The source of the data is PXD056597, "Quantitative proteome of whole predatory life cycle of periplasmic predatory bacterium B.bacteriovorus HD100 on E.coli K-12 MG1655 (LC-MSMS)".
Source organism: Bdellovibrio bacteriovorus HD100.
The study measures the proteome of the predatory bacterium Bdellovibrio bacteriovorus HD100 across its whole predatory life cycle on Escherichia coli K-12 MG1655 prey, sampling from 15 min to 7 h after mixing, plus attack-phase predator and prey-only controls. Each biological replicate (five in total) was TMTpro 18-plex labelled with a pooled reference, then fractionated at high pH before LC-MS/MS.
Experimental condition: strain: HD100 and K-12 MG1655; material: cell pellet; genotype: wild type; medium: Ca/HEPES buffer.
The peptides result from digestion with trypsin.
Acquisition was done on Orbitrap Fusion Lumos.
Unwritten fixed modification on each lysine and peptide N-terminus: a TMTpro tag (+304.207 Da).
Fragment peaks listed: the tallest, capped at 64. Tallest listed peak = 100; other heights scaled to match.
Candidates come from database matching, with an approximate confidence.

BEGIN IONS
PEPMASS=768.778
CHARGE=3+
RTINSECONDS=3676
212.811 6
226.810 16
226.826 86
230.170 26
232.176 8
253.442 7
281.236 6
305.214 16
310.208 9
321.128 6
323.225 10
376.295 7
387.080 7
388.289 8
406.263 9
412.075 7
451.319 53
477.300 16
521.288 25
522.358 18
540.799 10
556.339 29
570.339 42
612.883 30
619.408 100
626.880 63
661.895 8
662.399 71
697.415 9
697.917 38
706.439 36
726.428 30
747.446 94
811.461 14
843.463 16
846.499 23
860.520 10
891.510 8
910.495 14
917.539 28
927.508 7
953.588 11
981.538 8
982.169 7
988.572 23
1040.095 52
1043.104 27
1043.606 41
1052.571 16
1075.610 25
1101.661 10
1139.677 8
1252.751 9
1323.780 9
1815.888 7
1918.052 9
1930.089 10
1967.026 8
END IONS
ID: TDKWLAAGM[+15.9949]SPAK
ID confidence: high
Lower-ranked matches: n/a
Modified residues: oxidation on M9
Calculated monoisotopic mass: 2303.3129 Da
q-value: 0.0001
Order taken from the database: none
Fragment annotation:
tag ion: 305.214
y3 2+: 310.208
b1: 406.263
y1: 451.319
b3 2+: 477.300
b2: 521.288
y2: 522.358
b4 2+: 570.339
y3: 619.408
b5 2+: 626.880
b6 2+: 662.399
b7 2+: 697.917
y4: 706.439
b8 2+: 726.428
precursor-CH4SO 3+: 747.446
b10 2+: 843.463
y6-CH4SO: 846.499
y6: 910.495
y7-CH4SO: 917.539
b12 2+: 927.508
b3: 953.588
y7: 981.538
y8-CH4SO: 988.572
y8: 1052.571
y9-CH4SO: 1101.661
b4: 1139.677
b5: 1252.751
b6: 1323.780